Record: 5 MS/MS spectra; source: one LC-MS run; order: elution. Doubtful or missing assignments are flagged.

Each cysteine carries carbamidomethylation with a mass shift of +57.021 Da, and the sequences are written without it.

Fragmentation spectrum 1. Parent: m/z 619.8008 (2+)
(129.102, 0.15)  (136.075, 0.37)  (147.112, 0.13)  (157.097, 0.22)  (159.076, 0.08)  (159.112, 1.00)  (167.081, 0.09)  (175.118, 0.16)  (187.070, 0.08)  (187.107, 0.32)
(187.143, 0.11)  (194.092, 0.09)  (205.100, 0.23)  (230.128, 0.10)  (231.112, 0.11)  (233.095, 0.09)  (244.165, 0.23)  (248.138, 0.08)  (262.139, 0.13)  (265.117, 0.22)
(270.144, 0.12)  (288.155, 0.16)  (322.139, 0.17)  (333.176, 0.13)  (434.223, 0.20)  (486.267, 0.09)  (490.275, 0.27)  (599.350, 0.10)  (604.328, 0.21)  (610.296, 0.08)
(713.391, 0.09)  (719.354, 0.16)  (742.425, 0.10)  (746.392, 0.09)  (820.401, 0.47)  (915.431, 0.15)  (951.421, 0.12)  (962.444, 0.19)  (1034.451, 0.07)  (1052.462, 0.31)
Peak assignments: {"147.112": "y1", "262.139": "y2", "333.176": "y3", "434.223": "y4", "604.328": "y6", "719.354": "y7", "820.401": "y8", "187.107": "b2", "288.155": "b3", "129.102": "y1-18", "270.144": "b3-18", "159.112": "a2", "159.076": "internal-AD-28", "187.070": "internal-AD", "205.100": "internal-TM-28", "233.095": "internal-TM"}
Top candidate: SVTMTDGLTADK (prob. 99%)
Modified residues: none

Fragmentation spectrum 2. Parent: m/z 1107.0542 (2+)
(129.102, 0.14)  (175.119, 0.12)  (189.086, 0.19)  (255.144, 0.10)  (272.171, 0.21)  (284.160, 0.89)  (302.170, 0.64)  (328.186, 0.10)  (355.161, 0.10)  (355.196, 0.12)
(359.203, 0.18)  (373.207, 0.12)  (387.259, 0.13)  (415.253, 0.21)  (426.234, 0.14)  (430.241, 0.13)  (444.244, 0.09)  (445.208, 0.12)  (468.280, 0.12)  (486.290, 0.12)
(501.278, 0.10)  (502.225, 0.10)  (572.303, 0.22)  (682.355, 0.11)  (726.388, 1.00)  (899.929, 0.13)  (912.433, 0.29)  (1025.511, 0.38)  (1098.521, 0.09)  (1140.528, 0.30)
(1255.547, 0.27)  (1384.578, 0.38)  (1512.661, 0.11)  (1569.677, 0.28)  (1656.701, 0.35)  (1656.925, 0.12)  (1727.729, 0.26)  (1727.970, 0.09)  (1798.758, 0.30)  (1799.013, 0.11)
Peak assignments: {"175.119": "y1", "272.171": "y2", "359.203": "y3", "430.241": "y4", "501.278": "y5", "726.388": "y7", "899.929": "y18(2+)", "189.086": "b2", "302.170": "b3", "415.253": "b4", "486.290": "b5", "255.144": "y2-17", "284.160": "b3-18", "468.280": "b5-18", "387.259": "a4", "355.161": "internal-EPQ"}
Top candidate: TSLIAASGKEDDLGEPQAASPR (prob. 90%)
Modified residues: none

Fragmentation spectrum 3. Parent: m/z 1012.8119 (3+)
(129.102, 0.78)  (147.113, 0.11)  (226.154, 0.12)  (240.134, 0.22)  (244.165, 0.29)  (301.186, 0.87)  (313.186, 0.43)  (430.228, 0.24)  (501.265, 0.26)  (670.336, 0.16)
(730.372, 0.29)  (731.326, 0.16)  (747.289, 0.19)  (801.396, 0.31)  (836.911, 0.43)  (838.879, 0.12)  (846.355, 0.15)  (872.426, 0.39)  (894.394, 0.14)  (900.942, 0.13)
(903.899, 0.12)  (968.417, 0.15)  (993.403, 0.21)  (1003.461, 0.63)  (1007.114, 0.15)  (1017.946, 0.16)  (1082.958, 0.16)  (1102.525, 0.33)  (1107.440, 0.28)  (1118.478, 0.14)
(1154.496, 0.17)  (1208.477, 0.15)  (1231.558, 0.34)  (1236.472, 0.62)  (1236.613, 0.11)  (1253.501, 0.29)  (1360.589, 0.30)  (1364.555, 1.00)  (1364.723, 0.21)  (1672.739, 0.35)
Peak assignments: {"147.113": "y1", "244.165": "y2", "301.186": "y3", "430.228": "y4", "501.265": "y5", "730.372": "y7", "836.911": "y16(2+)", "747.289": "b7", "846.355": "b8", "731.326": "b13(2+)", "129.102": "y1-18", "226.154": "y2-18", "313.186": "internal-KPS", "670.336": "internal-PSKEEV"}
Top candidate: SADSDRDVFNEKPSKEEVMAATQAEGPK (prob. 90%)
Modified residues: none

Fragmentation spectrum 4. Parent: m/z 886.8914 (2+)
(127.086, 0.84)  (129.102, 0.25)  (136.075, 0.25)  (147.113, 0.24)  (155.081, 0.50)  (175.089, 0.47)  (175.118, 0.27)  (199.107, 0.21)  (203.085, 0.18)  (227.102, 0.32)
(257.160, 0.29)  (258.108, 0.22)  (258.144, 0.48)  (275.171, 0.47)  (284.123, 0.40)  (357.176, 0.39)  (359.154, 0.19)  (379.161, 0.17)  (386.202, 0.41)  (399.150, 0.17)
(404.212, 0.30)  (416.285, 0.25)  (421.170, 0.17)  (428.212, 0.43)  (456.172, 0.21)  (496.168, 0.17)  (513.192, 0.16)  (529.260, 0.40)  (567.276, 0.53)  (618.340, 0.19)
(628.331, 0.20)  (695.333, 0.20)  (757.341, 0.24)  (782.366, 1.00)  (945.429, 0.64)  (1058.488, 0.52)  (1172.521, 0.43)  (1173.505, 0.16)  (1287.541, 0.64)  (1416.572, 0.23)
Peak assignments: {"147.113": "y1", "275.171": "y2", "404.212": "y3", "567.276": "y4", "695.333": "y5", "782.366": "y6", "945.429": "y7", "757.341": "y12(2+)", "203.085": "b2", "129.102": "y1-18", "257.160": "y2-18", "258.144": "y2-17", "386.202": "y3-18", "175.089": "a2", "284.123": "internal-GPE", "379.161": "internal-YSQ", "399.150": "internal-GPEN(deam)", "421.170": "internal-QYE", "456.172": "internal-PEN(deam)N", "136.075": "Y immonium"}
Top candidate: AMGPEN(deam)NLYSQYEQK (prob. 65%); alternatively AMGPENN(deam)LYSQYEQK (prob. 35%)

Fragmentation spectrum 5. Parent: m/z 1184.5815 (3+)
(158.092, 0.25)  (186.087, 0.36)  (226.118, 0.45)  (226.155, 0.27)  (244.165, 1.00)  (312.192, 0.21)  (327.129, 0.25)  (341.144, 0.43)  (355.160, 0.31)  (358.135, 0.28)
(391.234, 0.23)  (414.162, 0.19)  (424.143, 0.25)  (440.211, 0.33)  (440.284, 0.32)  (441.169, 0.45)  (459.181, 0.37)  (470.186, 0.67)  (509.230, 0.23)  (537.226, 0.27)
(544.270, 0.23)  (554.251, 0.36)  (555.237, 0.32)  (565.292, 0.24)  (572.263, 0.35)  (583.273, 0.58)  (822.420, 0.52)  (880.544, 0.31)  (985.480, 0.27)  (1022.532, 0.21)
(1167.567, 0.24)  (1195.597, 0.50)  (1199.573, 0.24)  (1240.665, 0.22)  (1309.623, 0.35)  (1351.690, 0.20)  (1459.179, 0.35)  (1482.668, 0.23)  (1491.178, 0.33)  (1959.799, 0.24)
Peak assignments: {"244.165": "y2", "391.234": "y3", "565.292": "y5", "822.420": "y8", "985.480": "y9", "186.087": "b2", "358.135": "b4", "459.181": "b5", "572.263": "b6", "226.155": "y2-18", "441.169": "b5-18", "554.251": "b6-18", "555.237": "b6-17", "158.092": "a2", "544.270": "a6", "312.192": "internal-TLP", "341.144": "internal-ENP", "355.160": "internal-PQE", "440.284": "internal-PLTK", "470.186": "internal-PQED", "583.273": "internal-PQEDL"}
Top candidate: NAGDTLPQEDLPLTKPEM(ox)FENPLYGSLSSFPK (prob. 90%)
Modified residues: oxidation on M18

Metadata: The sample comes from Homo sapiens. Experimental condition: clinical group: histologically normal; time: adult; material: CD8+ T cells; extract: basic reversed-phase peptide fractionation; method: basic reversed-phase fractionation, LTQ Orbitrap Elite; fraction: 25. Digestion of the proteins employed trypsin. The data were collected using HCD fragmentation.